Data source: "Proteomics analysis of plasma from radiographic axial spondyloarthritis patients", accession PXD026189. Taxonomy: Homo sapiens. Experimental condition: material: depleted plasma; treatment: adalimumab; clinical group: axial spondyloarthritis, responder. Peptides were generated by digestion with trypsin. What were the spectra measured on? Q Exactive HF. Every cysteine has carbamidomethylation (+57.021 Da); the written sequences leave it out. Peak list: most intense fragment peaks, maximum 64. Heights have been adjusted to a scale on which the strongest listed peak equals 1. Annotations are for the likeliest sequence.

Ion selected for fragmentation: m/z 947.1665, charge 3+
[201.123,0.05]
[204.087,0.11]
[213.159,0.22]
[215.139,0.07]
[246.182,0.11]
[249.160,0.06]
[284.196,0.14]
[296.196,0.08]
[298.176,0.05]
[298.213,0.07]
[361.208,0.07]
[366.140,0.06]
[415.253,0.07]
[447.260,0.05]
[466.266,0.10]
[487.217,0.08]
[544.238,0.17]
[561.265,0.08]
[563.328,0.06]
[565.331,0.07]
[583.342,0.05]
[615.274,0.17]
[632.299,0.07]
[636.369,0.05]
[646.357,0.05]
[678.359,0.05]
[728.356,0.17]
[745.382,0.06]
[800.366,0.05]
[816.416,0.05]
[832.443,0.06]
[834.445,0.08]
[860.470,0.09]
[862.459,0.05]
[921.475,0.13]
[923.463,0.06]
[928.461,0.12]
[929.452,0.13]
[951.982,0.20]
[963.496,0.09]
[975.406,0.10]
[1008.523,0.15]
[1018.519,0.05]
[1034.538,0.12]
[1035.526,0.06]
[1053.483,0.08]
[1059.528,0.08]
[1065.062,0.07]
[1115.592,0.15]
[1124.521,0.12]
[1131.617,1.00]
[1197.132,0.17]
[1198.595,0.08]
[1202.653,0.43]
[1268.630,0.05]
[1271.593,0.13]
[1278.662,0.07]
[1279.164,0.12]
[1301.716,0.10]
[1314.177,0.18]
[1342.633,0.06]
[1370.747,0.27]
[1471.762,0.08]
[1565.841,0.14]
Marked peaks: 213.159 (b2) | 246.182 (y2) | 284.196 (b3) | 361.208 (y3) | 447.260 (b4) | 646.357 (y5) | 923.463 (y17(2+)) | 951.982 (y18(2+)) | 1008.523 (y19(2+)) | 1018.519 (y9) | 1065.062 (y20(2+)) | 1115.592 (y21(2+)) | 1197.132 (y22(2+)) | 1278.662 (y23(2+)) | 1279.164 (y23(2+) isotope) | 1314.177 (y24(2+))
Candidate: LVAYYTLIGASGQ(+0.98)REVVADSVWVDVK (fairly confident, 85%); or something unlisted (doubtful, 15%)
Chemical formula: C130H203N31O40
Precursor mass error: -0.9 ppm
Matched intensity: 25%
Bond coverage: 12 of 25
Protein: Complement C3 (C3, P01024)
Protein's organism: Homo sapiens
Neutral mass: 2838.478 Da